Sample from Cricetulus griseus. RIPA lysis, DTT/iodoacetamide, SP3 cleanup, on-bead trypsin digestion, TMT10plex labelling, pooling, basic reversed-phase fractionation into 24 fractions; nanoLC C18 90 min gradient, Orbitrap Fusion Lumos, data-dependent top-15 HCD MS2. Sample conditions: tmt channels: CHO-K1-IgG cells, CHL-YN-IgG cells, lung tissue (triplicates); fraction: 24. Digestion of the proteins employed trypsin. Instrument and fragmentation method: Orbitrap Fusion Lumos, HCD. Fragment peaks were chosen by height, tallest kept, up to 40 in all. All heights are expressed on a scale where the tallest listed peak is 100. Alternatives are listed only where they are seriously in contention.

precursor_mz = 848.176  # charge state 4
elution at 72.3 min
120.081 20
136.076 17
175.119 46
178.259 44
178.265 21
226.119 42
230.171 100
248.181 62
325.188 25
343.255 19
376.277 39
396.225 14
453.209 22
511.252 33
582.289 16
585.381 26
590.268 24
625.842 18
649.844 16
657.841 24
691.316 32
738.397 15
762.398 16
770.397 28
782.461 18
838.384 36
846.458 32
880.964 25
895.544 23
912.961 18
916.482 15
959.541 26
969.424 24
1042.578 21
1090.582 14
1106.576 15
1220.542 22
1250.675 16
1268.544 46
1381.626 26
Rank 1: [TMT6plex]-LLEM[Oxidation]NLM[Oxidation]HAPQVADAILGNQMFTHYDR
Confidence in the match: almost certain
Lower-ranked matches: none
PTMs: a TMT 6/10/11-plex tag on the N-terminus, oxidation on M4 and oxidation on M7 | Formula: C145[13C]4H234N39[15N]O44S3 | Calculated monoisotopic mass: 3388.6569 Da | Bond coverage: 16 of 26 | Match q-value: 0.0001 | Neutral mass: 3388.675 Da
Assignments: {"175.119": "y1 +R", "453.209": "y3 +YD", "590.268": "y4 +H", "691.316": "y5 +T", "838.384": "y6 +F", "969.424": "y7 +M", "1268.544": "y10 +GNQ", "1381.626": "y11 +L", "343.255": "b1 +[TMT6plex]-L", "585.381": "b3 +LE", "846.458": "b5 +M[Oxidation]N", "959.541": "b6 +L", "1106.576": "b7 +M[Oxidation]", "657.841": "b9^2 +HA", "770.397": "b11^2 +PQ", "912.961": "b14^2 +VAD", "782.461": "b5-CH4SO", "895.544": "b6-CH4SO", "1042.578": "b7-CH4SO", "1250.675": "b9-CH4SO", "226.119": "int. PQ", "325.188": "int. PQV", "396.225": "int. APQV", "511.252": "int. PQVAD", "582.289": "int. PQVADA", "120.081": "F immonium", "136.076": "Y immonium", "230.171": "intact tag"}